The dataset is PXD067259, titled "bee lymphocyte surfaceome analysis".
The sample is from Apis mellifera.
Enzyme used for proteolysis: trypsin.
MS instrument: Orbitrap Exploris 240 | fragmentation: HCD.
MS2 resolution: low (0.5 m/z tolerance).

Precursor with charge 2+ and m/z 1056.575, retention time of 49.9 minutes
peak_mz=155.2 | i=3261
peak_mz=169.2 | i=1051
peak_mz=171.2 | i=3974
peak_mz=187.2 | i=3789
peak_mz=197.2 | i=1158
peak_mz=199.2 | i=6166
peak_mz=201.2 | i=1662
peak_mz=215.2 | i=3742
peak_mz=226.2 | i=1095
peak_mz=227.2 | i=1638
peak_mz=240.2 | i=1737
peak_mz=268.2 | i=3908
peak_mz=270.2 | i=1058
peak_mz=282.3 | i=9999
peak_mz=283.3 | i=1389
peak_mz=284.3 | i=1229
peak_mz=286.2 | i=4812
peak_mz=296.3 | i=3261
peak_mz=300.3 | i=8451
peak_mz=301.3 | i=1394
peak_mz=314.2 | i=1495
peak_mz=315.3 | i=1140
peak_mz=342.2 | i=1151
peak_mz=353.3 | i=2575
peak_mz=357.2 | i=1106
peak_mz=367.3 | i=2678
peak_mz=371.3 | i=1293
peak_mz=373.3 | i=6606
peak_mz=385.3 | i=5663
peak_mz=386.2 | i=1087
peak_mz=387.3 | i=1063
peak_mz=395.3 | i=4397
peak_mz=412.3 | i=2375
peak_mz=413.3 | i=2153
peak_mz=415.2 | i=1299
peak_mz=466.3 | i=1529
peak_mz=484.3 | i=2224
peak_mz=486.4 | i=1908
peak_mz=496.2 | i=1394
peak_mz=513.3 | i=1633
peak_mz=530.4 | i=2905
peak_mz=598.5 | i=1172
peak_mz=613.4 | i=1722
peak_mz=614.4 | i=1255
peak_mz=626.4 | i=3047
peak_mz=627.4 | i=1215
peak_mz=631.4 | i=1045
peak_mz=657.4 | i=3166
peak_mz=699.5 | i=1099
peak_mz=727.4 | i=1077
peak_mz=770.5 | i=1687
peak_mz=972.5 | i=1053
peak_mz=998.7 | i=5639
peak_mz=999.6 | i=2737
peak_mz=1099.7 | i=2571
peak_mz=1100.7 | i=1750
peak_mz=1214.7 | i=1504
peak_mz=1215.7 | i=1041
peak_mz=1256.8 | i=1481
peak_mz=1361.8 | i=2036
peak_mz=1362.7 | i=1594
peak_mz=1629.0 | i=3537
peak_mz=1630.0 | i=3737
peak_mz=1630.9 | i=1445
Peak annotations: a2 = 171.2, b2 = 199.2, b3-H2O = 282.3, b3 = 300.3, y3 = 373.3, a4 = 385.3, b4-H2O = 395.3, b4 = 413.3, b5-H2O = 466.3, b5 = 484.3, y4 = 486.4, y6 = 657.4, y7 = 770.5, y9 = 998.7, y9+i = 999.6, y10 = 1099.7, y10+i = 1100.7, y11 = 1214.7, y11+i = 1215.7, y12 = 1361.8, y12+i = 1362.7, y15 = 1629.0, y15+i = 1630.0
What it could be: {"VVTIAPGIFDTPMLGNLPEK": "99%"}
Formula: C97H158N22O28S
Share of listed intensity explained: 53%
Source protein: 3-hydroxyacyl-CoA dehydrogenase type-2 (725274, A0A7M7G1R7)
Residues: 186-205
Taxon: Apis mellifera